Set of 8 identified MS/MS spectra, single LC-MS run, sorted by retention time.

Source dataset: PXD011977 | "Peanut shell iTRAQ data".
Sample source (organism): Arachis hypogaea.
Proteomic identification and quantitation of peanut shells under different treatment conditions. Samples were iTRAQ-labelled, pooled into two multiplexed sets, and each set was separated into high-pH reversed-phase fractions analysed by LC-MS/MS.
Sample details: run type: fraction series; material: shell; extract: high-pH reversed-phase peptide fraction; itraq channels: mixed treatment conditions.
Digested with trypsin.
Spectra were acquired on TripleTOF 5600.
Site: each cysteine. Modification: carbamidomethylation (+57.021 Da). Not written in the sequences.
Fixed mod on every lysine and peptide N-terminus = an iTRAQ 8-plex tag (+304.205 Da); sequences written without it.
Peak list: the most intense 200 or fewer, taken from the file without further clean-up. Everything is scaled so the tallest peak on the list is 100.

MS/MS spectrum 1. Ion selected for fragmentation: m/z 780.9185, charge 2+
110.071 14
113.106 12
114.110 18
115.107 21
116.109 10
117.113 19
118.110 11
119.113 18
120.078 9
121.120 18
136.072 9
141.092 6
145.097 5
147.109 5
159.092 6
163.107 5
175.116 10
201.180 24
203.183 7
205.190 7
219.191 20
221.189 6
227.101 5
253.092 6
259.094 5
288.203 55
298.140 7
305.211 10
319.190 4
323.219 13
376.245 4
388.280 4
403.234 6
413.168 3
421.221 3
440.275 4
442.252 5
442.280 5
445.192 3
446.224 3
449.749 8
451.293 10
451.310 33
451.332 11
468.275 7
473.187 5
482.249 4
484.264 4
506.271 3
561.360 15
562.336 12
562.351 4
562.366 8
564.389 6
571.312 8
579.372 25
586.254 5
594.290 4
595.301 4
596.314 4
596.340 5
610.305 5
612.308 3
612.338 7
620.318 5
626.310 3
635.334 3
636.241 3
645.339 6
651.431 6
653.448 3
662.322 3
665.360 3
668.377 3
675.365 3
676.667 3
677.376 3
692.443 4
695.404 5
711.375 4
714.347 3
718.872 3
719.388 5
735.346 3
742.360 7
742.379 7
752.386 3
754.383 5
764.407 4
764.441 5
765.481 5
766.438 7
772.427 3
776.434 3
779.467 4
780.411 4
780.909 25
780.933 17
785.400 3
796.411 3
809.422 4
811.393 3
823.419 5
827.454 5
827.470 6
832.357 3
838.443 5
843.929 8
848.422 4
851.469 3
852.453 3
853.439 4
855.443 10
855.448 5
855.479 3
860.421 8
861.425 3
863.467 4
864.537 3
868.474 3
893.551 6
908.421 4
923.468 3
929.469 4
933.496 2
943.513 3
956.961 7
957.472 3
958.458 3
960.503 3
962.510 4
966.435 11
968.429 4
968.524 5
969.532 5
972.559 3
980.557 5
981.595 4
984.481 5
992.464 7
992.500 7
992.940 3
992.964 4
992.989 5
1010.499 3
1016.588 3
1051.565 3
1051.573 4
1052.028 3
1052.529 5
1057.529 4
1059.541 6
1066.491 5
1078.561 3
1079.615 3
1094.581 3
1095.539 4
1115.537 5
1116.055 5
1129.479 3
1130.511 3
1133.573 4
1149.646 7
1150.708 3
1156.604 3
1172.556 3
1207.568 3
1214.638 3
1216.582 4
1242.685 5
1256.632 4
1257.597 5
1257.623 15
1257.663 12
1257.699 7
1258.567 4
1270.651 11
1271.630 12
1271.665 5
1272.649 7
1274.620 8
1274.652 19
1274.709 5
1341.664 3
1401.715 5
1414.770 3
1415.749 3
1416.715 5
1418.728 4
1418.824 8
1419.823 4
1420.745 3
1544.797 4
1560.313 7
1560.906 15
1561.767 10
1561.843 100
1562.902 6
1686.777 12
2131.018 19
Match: YQVSYNVDLR
Assignment confidence: fairly confident
Also possible: nothing close
Chemical formula: C63[13C]7H109N18[15N]O21
Precursor mass error: -1.7 ppm
Backbone bonds with an ion: 7 of 9
Assignments: 175.116 = y1+ +R | 288.203 = y2+ +L | 403.234 = y3+ +D | 468.275 = b1+ +Y | 596.340 = b2+ +Q | 695.404 = b3+ +V | 1059.541 = b6+ +SYN | 848.422 = y7-H2O+ | 1256.632 = b8-NH3+ | 440.275 = a1+ | 305.211 = tag ion | 113.106 = tag reporter | 114.110 = tag reporter | 115.107 = tag reporter | 116.109 = tag reporter | 117.113 = tag reporter | 118.110 = tag reporter | 119.113 = tag reporter | 121.120 = tag reporter

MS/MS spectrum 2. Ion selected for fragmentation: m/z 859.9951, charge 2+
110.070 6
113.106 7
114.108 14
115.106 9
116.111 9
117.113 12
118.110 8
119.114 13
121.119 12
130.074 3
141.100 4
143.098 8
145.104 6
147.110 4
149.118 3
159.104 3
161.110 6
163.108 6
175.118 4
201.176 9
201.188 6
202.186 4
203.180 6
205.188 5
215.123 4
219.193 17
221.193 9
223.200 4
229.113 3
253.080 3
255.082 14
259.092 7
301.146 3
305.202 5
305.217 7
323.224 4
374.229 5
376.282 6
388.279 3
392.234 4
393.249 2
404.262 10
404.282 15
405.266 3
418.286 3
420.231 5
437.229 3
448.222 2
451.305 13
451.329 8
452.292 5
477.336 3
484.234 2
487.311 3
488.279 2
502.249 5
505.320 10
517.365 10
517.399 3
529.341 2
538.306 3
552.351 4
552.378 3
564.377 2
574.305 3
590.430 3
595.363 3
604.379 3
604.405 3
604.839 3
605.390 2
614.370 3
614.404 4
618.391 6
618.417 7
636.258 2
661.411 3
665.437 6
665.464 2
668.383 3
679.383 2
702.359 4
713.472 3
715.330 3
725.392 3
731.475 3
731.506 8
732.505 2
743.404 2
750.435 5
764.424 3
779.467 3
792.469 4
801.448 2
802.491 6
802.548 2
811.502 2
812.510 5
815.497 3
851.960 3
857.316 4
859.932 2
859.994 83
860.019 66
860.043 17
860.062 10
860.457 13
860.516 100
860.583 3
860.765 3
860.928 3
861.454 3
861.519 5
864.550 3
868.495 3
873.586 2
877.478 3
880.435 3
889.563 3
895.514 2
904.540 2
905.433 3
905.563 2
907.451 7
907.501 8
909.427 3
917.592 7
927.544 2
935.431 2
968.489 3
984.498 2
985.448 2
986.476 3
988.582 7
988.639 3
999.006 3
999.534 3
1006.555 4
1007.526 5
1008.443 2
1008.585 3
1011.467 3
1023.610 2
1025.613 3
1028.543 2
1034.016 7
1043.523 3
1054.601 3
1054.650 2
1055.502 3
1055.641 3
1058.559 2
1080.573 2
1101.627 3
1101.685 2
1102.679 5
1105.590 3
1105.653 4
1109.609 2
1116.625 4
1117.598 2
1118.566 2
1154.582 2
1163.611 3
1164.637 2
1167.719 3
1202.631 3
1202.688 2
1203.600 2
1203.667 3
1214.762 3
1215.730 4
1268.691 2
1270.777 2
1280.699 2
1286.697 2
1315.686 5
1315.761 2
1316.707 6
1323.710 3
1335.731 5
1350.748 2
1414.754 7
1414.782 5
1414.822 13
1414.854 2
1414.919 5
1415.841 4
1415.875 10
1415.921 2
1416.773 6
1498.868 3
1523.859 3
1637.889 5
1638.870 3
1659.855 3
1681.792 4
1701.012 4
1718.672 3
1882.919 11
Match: VLSGMDVVYK
Assignment confidence: fairly confident
Also possible: nothing close
Chemical formula: C64[13C]14H131N17[15N]2O21S
Precursor mass error: -8.2 ppm
Backbone bonds with an ion: 9 of 9
Protein match: Peptidyl-prolyl cis-trans isomerase (Ahy_A01g004413, A0A445EW07)
Assignments: 614.370 = y2+ +YK | 812.510 = y4+ +VV | 927.544 = y5+ +D | 1202.631 = y8+ +SGM | 404.282 = b1+ +V | 517.365 = b2+ +L | 604.405 = b3+ +S | 661.411 = b4+ +G | 792.469 = b5+ +M | 907.501 = b6+ +D | 1006.555 = b7+ +V | 1268.691 = b9+ +VY | 376.282 = a1+ | 113.106 = tag reporter | 114.108 = tag reporter | 115.106 = tag reporter | 116.111 = tag reporter | 117.113 = tag reporter | 118.110 = tag reporter | 119.114 = tag reporter | 121.119 = tag reporter

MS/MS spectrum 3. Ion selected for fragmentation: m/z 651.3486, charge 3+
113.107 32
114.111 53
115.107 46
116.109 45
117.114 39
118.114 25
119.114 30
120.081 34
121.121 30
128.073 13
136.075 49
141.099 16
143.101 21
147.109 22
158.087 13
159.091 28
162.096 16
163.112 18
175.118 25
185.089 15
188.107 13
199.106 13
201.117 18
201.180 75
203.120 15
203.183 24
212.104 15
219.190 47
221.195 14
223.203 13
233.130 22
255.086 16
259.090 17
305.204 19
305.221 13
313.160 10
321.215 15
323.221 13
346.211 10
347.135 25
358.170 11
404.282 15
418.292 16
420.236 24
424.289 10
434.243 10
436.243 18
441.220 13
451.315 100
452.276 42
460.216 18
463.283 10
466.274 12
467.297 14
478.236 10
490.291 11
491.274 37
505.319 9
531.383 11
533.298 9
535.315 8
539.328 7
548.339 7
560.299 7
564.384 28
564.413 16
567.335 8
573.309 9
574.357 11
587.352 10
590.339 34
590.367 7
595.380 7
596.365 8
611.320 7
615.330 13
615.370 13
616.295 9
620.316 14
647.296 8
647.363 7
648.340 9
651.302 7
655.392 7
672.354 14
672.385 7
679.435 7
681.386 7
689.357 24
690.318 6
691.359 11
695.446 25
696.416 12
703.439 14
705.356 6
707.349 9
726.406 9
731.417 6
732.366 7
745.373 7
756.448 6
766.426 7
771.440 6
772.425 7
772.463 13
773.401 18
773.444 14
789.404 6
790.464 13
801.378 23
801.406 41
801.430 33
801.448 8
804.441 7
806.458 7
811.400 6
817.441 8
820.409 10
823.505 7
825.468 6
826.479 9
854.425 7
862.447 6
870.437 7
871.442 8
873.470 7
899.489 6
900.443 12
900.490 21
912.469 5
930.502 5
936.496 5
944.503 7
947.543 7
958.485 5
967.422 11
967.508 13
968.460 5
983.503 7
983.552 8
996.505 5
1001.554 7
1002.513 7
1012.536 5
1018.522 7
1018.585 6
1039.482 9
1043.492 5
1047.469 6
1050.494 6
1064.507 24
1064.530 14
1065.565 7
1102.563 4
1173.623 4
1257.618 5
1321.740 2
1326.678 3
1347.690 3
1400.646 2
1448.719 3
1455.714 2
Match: FYGEVTQQMLK
Assignment confidence: confident
Also possible: nothing close
Chemical formula: C75[13C]14H142N20[15N]2O24S
Precursor mass error: -23.5 ppm
Backbone bonds with an ion: 9 of 10
Protein match: Phosphoribulokinase (Ahy_Scaffold1g107368, A0A444WVJ5)
Assignments: 451.315 = y1+ +K | 564.413 = y2+ +L | 695.446 = y3+ +M | 823.505 = y4+ +Q | 452.276 = b1+ +F | 615.330 = b2+ +Y | 672.354 = b3+ +G | 801.406 = b4+ +E | 900.490 = b5+ +V | 1257.618 = b8+ +TQQ | 806.458 = y4-NH3+ | 567.335 = y7-H2O++ | 983.503 = b6-H2O+ | 424.289 = a1+ | 587.352 = a2+ | 136.075 = Imm-Y | 113.107 = tag reporter | 114.111 = tag reporter | 115.107 = tag reporter | 116.109 = tag reporter | 117.114 = tag reporter | 118.114 = tag reporter | 119.114 = tag reporter | 121.121 = tag reporter

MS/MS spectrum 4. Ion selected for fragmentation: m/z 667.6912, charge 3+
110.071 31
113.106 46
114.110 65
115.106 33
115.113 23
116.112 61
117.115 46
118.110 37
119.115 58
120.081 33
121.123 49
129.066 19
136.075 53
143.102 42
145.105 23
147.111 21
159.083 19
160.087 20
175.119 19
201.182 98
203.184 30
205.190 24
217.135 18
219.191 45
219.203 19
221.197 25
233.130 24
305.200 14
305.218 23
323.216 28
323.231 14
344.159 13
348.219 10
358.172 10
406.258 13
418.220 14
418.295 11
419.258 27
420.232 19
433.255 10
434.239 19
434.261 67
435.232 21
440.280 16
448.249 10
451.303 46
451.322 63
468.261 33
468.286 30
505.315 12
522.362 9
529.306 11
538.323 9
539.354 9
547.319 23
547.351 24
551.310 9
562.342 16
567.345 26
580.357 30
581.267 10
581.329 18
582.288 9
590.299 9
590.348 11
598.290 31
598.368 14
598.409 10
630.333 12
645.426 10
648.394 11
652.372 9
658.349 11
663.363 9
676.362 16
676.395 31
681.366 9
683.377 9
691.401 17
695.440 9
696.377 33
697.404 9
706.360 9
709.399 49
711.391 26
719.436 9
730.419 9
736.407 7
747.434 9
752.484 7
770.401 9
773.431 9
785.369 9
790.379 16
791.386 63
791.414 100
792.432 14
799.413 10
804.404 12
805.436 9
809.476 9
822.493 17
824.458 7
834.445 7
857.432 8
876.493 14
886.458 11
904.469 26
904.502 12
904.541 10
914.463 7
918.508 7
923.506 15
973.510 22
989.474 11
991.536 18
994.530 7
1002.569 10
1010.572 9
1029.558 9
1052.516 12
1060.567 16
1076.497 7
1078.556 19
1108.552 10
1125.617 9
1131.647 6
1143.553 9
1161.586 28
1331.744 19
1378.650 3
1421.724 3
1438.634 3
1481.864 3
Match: ELEDLSSTLEEK
Assignment confidence: confident
Also possible: nothing close
Chemical formula: C72[13C]14H145N19[15N]2O32
Precursor mass error: -12.8 ppm
Backbone bonds with an ion: 11 of 11
Assignments: 451.322 = y1+ +K | 580.357 = y2+ +E | 709.399 = y3+ +E | 822.493 = y4+ +L | 1010.572 = y6+ +ST | 663.363 = y9++ +DLS | 434.261 = b1+ +E | 547.351 = b2+ +L | 676.395 = b3+ +E | 791.414 = b4+ +D | 904.502 = b5+ +L | 991.536 = b6+ +S | 1078.556 = b7+ +S | 1421.724 = b10+ +TLE | 562.342 = y2-H2O+ | 691.401 = y3-H2O+ | 973.510 = b6-H2O+ | 1060.567 = b7-H2O+ | 1161.586 = b8-H2O+ | 406.258 = a1+ | 648.394 = a3+ | 113.106 = tag reporter | 114.110 = tag reporter | 115.106 = tag reporter | 115.113 = tag reporter | 116.112 = tag reporter | 117.115 = tag reporter | 118.110 = tag reporter | 119.115 = tag reporter | 121.123 = tag reporter

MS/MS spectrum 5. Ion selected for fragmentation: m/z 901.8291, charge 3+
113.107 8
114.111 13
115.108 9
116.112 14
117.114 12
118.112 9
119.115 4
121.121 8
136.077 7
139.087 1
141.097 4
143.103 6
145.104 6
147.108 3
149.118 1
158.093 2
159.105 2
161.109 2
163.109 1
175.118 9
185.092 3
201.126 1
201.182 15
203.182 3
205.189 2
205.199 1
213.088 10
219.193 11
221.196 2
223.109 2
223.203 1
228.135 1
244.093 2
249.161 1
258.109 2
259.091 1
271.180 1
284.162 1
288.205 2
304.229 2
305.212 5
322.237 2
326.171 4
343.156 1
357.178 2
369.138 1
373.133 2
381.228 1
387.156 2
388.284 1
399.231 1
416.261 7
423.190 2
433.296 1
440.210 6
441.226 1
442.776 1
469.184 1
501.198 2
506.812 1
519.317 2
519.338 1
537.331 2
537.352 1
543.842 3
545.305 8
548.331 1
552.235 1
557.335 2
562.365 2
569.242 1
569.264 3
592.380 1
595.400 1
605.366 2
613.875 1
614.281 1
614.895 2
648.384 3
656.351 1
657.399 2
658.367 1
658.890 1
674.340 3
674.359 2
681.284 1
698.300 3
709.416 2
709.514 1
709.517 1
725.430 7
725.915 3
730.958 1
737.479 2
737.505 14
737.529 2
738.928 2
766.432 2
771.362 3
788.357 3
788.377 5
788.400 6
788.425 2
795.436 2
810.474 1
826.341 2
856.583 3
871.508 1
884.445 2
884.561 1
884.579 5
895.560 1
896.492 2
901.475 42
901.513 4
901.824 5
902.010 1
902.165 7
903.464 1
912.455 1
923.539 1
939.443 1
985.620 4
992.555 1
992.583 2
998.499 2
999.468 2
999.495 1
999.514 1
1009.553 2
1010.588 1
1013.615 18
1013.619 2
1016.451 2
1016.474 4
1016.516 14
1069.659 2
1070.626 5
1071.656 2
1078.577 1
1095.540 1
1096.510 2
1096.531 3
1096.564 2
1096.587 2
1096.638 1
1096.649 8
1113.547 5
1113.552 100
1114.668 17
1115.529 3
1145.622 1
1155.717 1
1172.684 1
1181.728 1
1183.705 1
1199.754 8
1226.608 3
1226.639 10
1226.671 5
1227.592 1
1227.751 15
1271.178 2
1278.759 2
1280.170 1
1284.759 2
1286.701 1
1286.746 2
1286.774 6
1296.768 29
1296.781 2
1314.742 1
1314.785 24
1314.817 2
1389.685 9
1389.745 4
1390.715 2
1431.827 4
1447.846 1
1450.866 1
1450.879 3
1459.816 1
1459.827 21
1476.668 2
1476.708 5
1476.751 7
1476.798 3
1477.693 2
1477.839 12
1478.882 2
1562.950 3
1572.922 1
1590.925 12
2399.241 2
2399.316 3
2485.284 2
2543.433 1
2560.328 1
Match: KFETLSYLPDLNEEQLR
Assignment confidence: confident
Also possible: nothing close
Chemical formula: C108[13C]14H195N29[15N]2O37
Precursor mass error: -3.2 ppm
Backbone bonds with an ion: 15 of 16
Protein match: Ribulose bisphosphate carboxylase small subunit, chloroplastic (RBCS, A0A444X9E1)
Assignments: 175.118 = y1+ +R | 288.205 = y2+ +L | 416.261 = y3+ +Q | 545.305 = y4+ +E | 674.340 = y5+ +E | 788.400 = y6+ +N | 1016.516 = y8+ +DL | 1113.552 = y9+ +P | 1226.639 = y10+ +L | 1389.685 = y11+ +Y | 1476.751 = y12+ +S | 737.505 = b1+ +K | 884.579 = b2+ +F | 1013.615 = b3+ +E | 1114.668 = b4+ +T | 1227.751 = b5+ +L | 1314.785 = b6+ +S | 1477.839 = b7+ +Y | 1590.925 = b8+ +L | 158.093 = y1-NH3+ | 271.180 = y2-NH3+ | 399.231 = y3-NH3+ | 771.362 = y6-NH3+ | 884.445 = y7-NH3+ | 998.499 = y8-H2O+ | 999.468 = y8-NH3+ | 1095.540 = y9-H2O+ | 1096.531 = y9-NH3+ | 1096.649 = b4-H2O+ | 605.366 = b5-H2O++ | 1296.781 = b6-H2O+ | 1459.827 = b7-H2O+ | 1572.922 = b8-H2O+ | 2399.241 = b15-NH3+ | 709.517 = a1+ | 856.583 = a2+ | 985.620 = a3+ | 1199.754 = a5+ | 901.824 = precursor+++ | 185.092 = internal PD-CO | 213.088 = internal PD | 228.135 = internal LN | 244.093 = internal NE | 258.109 = internal EQ | 259.091 = internal EE | 326.171 = internal LPD | 357.178 = internal LNE | 373.133 = internal NEE | 440.210 = internal PDLN | 698.300 = internal PDLNEE | 136.077 = Imm-Y | 305.212 = tag ion | 113.107 = tag reporter | 114.111 = tag reporter | 115.108 = tag reporter | 116.112 = tag reporter | 117.114 = tag reporter | 118.112 = tag reporter | 119.115 = tag reporter | 121.121 = tag reporter | 902.165 = precursor+++ iso1 | 999.495 = y8-H2O+ iso1

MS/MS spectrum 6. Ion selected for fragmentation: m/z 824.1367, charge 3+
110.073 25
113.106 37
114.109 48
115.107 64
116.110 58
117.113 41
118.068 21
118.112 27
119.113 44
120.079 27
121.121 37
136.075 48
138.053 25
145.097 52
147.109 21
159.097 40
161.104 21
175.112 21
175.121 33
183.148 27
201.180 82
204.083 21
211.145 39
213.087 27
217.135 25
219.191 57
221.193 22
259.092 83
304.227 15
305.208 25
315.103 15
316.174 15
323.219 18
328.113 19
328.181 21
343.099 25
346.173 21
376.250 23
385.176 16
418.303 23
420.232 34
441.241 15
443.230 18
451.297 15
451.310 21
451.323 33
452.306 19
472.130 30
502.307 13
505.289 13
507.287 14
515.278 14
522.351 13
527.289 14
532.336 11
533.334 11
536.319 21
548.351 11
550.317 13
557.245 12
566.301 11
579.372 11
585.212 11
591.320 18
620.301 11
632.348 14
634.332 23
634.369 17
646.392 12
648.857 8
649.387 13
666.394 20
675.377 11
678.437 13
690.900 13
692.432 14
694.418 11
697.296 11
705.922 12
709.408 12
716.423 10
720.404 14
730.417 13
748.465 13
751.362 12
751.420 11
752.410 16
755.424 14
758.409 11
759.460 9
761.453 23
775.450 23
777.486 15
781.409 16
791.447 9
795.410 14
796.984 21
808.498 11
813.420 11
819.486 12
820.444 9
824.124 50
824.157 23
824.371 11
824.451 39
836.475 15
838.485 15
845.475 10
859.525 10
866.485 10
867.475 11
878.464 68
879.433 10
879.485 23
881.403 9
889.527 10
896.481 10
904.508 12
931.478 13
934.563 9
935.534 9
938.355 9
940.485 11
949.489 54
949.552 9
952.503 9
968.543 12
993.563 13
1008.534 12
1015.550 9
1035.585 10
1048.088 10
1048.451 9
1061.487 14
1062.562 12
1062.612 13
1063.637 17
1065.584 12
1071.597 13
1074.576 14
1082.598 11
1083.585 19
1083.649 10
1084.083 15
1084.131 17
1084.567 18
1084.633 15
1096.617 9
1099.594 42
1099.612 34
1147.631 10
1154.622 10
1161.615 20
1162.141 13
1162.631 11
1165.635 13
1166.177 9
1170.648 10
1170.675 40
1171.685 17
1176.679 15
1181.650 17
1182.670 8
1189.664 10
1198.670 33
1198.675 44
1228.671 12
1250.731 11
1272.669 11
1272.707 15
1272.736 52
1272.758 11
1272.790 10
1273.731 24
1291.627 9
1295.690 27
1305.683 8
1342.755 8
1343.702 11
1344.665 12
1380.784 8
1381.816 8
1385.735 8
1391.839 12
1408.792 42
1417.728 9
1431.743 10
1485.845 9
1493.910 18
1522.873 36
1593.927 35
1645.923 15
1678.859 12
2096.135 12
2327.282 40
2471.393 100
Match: AENRPLNVPLIAPFTIASSR
Assignment confidence: confident
Also possible: nothing close
Chemical formula: C104[13C]7H184N31[15N]O31
Precursor mass error: -5.2 ppm
Backbone bonds with an ion: 11 of 19
Assignments: 175.121 = y1+ +R | 781.409 = y7+ | 878.464 = y8+ +P | 1062.612 = y10+ +IA | 1272.736 = y12+ +PL | 1485.845 = y14+ +NV | 1048.088 = y19++ | 376.250 = b1+ +A | 505.289 = b2+ +E | 775.450 = b4+ +NR | 1099.612 = b7+ +PLN | 550.317 = b7++ | 1198.675 = b8+ +V | 761.453 = b11++ +PLI | 796.984 = b12++ +A | 791.447 = y15-NH3++ | 758.409 = b4-NH3+ | 968.543 = b6-NH3+ | 1082.598 = b7-NH3+ | 1181.650 = b8-NH3+ | 1096.617 = b18-NH3++ | 113.106 = tag reporter | 114.109 = tag reporter | 115.107 = tag reporter | 116.110 = tag reporter | 117.113 = tag reporter | 118.112 = tag reporter | 119.113 = tag reporter | 121.121 = tag reporter | 1273.731 = y12+ iso1

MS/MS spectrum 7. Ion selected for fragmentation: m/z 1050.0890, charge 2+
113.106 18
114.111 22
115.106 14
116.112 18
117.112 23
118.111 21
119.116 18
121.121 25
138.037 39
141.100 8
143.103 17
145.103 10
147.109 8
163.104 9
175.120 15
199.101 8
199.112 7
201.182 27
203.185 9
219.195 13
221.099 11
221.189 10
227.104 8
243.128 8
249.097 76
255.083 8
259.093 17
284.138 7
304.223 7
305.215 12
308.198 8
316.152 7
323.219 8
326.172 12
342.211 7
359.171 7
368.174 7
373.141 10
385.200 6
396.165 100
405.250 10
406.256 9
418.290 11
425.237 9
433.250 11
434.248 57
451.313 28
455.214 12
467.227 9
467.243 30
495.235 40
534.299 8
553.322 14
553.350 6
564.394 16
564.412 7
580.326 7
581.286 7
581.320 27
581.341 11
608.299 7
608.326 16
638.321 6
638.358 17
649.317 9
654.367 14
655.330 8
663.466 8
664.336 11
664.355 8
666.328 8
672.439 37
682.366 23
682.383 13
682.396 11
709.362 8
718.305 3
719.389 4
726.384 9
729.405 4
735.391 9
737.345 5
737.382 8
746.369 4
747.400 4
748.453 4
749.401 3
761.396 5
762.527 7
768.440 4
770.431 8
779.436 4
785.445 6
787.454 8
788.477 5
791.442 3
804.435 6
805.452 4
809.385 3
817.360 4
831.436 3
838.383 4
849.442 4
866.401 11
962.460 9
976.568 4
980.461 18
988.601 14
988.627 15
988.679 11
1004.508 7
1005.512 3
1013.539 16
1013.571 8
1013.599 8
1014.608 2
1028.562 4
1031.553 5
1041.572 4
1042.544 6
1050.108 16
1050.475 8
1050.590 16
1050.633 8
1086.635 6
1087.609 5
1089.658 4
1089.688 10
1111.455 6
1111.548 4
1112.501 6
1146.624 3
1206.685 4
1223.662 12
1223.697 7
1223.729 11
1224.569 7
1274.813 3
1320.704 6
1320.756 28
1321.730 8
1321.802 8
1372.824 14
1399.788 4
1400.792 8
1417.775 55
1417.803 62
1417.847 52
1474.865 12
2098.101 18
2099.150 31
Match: EFTPPPIPEDLSIAIR
Assignment confidence: confident
Also possible: nothing close
Chemical formula: C90[13C]7H155N22[15N]O28
Precursor mass error: +0.8 ppm
Backbone bonds with an ion: 9 of 15
Assignments: 175.120 = y1+ +R | 672.439 = y6+ | 787.454 = y7+ +D | 1013.571 = y9+ +PE | 1223.697 = y11+ +PI | 1320.756 = y12+ +P | 1417.803 = y13+ +P | 434.248 = b1+ +E | 581.320 = b2+ +F | 682.366 = b3+ +T | 779.436 = b4+ +P | 342.211 = y3-NH3+ | 770.431 = y7-NH3+ | 1206.685 = y11-NH3+ | 1399.788 = y13-H2O+ | 1400.792 = y13-NH3+ | 664.355 = b3-H2O+ | 553.322 = a2+ | 654.367 = a3+ | 1041.572 = precursor-NH3++ | 308.198 = internal PPI | 316.152 = internal DLS | 405.250 = internal PPPI | 455.214 = internal IPED | 649.317 = internal PPIPED | 655.330 = internal PEDLSI | 113.106 = tag reporter | 114.111 = tag reporter | 115.106 = tag reporter | 116.112 = tag reporter | 117.112 = tag reporter | 118.111 = tag reporter | 119.116 = tag reporter | 121.121 = tag reporter

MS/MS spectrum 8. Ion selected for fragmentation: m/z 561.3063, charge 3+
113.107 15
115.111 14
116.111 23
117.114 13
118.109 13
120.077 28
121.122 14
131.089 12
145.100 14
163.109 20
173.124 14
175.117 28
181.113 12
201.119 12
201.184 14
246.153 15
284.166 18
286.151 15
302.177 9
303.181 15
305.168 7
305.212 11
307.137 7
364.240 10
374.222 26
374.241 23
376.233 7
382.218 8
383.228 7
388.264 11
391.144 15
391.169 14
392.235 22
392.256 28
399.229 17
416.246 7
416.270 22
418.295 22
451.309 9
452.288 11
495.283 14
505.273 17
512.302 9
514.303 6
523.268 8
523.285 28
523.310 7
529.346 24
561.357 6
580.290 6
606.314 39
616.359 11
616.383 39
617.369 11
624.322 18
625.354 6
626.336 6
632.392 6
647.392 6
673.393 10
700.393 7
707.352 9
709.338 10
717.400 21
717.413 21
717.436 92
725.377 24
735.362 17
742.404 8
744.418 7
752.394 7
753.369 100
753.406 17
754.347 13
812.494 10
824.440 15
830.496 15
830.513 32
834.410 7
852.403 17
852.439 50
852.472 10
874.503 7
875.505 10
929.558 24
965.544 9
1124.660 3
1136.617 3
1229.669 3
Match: SMTEVITSILQR
Assignment confidence: confident
Also possible: nothing close
Chemical formula: C65[13C]7H128N19[15N]O23S
Precursor mass error: -24.7 ppm
Backbone bonds with an ion: 10 of 11
Assignments: 175.117 = y1+ +R | 303.181 = y2+ +Q | 416.270 = y3+ +L | 529.346 = y4+ +I | 616.383 = y5+ +S | 717.436 = y6+ +T | 830.513 = y7+ +I | 523.285 = b2+ +SM | 624.322 = b3+ +T | 753.369 = b4+ +E | 852.439 = b5+ +V | 965.544 = b6+ +I | 286.151 = y2-NH3+ | 399.229 = y3-NH3+ | 700.393 = y6-NH3+ | 812.494 = y7-H2O+ | 505.273 = b2-H2O+ | 606.314 = b3-H2O+ | 735.362 = b4-H2O+ | 495.283 = a2+ | 305.212 = tag ion | 113.107 = tag reporter | 115.111 = tag reporter | 116.111 = tag reporter | 117.114 = tag reporter | 118.109 = tag reporter | 121.122 = tag reporter